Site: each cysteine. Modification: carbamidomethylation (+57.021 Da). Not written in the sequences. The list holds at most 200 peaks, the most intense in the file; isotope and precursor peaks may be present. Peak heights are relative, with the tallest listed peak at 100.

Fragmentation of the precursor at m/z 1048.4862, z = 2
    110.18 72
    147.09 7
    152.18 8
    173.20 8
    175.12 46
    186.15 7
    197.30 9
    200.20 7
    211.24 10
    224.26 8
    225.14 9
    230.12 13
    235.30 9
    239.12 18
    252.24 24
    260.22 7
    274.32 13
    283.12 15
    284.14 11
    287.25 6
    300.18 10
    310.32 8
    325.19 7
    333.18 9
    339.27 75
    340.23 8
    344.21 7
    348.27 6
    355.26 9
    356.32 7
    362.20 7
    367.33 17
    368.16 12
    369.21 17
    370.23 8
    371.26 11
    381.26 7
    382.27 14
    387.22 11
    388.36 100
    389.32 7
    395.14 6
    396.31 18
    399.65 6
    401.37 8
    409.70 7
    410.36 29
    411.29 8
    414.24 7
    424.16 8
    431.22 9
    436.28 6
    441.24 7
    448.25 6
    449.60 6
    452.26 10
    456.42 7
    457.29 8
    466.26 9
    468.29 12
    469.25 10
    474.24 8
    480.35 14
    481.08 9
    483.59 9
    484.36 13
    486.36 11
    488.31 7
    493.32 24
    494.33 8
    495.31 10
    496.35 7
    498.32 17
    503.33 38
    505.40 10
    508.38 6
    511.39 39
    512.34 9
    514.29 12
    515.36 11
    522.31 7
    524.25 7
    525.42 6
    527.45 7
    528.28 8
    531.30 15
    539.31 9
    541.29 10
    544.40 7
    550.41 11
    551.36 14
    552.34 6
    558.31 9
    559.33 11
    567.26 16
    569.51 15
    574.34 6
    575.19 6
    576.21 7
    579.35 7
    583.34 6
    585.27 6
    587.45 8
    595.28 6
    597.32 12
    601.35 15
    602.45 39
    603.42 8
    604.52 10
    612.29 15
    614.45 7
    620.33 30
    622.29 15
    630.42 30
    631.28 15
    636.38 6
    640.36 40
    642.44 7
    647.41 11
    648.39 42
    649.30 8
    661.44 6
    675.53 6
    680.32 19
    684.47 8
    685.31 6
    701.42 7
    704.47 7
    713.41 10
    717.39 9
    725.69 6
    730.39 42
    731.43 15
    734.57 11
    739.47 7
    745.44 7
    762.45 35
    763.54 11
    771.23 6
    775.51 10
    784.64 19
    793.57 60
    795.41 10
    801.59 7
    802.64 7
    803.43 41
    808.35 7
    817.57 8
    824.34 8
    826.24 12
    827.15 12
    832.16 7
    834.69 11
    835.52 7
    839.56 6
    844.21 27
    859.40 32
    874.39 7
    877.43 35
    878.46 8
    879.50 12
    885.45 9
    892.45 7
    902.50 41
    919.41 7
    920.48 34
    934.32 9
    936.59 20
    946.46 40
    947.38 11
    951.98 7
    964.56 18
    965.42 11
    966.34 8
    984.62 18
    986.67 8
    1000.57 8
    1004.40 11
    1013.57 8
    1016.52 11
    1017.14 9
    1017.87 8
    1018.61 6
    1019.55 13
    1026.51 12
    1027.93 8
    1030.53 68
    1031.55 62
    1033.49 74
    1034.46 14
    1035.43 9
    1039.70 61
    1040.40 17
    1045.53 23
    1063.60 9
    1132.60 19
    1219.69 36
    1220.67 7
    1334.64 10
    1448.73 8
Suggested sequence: [Gln->pyro-Glu]-QLNATHNDSVSSEQVDNVR
Chance of being right: 99%
Modified residues: cyclisation to pyroglutamate on the N-terminus; Theoretical neutral mass: 2094.9566 Da; Matched intensity: 43%; Cleavages seen: 17 of 18; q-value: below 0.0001; Measured neutral mass: 2094.958 Da
Assignments: 175.12 y1 | 274.32 y2 | 388.36 y3 | 503.33 y4 | 602.45 y5 | 730.39 y6 | 859.40 y7 | 946.46 y8 | 1033.49 y9 | 1219.69 y11 | 1334.64 y12 | 1448.73 y13 | 793.57 y14^2 | 844.21 y15^2 | 879.50 y16^2 | 225.14 b2 | 339.27 b3 | 410.36 b4 | 511.39 b5 | 648.39 b6 | 762.45 b7 | 877.43 b8 | 964.56 b9 | 1063.60 b10 | 371.26 y3-NH3 | 713.41 y6-NH3 | 493.32 b5-H2O | 630.42 b6-H2O | 745.44 b7-NH3 | 1045.53 b10-H2O | 197.30 a2 | 382.27 a4 | 620.33 a6 | 1132.60 y10 or b11-H2O | 1039.70 prec-H2O^2 | 110.18 immonium H | 389.32 y3+i | 411.29 b4+i | 512.34 b5+i | 603.42 y5+i | 649.30 b6+i | 731.43 y6+i | 763.54 b7+i | 878.46 b8+i | 947.38 y8+i | 965.42 b9+i | 1034.46 y9+i

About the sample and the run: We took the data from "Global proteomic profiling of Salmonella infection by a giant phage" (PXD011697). Sample conditions: organism: Salmonella enterica serovar Typhimurium; material: cells; medium: M9CA medium with glucose. Peptides were produced with trypsin as the protease. The peptides were measured on Orbitrap Fusion Lumos. Fragments were measured at unit resolution, so match them within 0.5 m/z.